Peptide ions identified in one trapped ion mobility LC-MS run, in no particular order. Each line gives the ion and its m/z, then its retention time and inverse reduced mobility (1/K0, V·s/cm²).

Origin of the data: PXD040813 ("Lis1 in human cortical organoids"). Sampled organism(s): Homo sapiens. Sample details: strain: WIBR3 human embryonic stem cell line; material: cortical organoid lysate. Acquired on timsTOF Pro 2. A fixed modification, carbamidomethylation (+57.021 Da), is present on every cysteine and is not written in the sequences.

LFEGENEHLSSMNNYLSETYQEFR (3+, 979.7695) RT 70.3 min; 1/K0 = 0.958
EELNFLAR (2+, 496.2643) RT 45.3 min; 1/K0 = 0.818
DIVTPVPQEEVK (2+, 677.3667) RT 42.0 min; 1/K0 = 0.923
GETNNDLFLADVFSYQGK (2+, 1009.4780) RT 76.6 min; 1/K0 = 1.112
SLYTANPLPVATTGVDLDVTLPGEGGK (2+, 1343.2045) RT 80.6 min; 1/K0 = 1.280
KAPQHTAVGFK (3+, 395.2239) RT 6.8 min; 1/K0 = 0.732
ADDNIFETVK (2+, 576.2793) RT 42.5 min; 1/K0 = 0.852
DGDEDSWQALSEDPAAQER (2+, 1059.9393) RT 52.4 min; 1/K0 = 1.094
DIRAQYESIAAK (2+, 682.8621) RT 33.2 min; 1/K0 = 0.943
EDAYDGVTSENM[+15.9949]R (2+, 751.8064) RT 19.1 min; 1/K0 = 0.941
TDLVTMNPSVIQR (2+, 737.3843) RT 50.6 min; 1/K0 = 0.968
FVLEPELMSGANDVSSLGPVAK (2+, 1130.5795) RT 74.1 min; 1/K0 = 1.224
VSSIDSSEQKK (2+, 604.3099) RT 3.7 min; 1/K0 = 0.884
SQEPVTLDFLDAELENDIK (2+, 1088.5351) RT 84.6 min; 1/K0 = 1.174
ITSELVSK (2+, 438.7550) RT 16.1 min; 1/K0 = 0.742
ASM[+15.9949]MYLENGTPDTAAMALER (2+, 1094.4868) RT 55.8 min; 1/K0 = 1.175
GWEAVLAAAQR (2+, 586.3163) RT 55.0 min; 1/K0 = 0.917